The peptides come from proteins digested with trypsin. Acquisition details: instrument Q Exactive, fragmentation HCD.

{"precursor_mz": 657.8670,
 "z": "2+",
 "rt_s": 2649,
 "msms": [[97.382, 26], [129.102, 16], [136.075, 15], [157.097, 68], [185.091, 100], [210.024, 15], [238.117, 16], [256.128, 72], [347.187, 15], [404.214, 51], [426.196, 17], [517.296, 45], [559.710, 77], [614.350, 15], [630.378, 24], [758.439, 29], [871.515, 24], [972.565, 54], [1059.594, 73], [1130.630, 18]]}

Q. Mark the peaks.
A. 129.102 is y1-H2O | 157.097 is a2 | 185.091 is b2 | 238.117 is b3-H2O | 256.128 is b3 | 347.187 is y3 | 404.214 is y4 | 426.196 is b5-H2O | 517.296 is y5 | 614.350 is y12^2+ | 630.378 is y6 | 758.439 is y7 | 871.515 is y8 | 972.565 is y9 | 1059.594 is y10 | 1130.630 is y11

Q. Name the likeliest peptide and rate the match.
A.
1) SPASTIQILGAEK, probability 99%

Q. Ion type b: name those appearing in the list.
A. b2 and b3.

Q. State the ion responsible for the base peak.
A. At m/z 185.091: b2, corresponding to the first 2 residues (SP), charge 1+.

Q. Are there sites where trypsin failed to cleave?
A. There are none.

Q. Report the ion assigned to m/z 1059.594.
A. The signal at m/z 1059.594 is annotated y10: the last 10 residues (STIQILGAEK), charge 1+.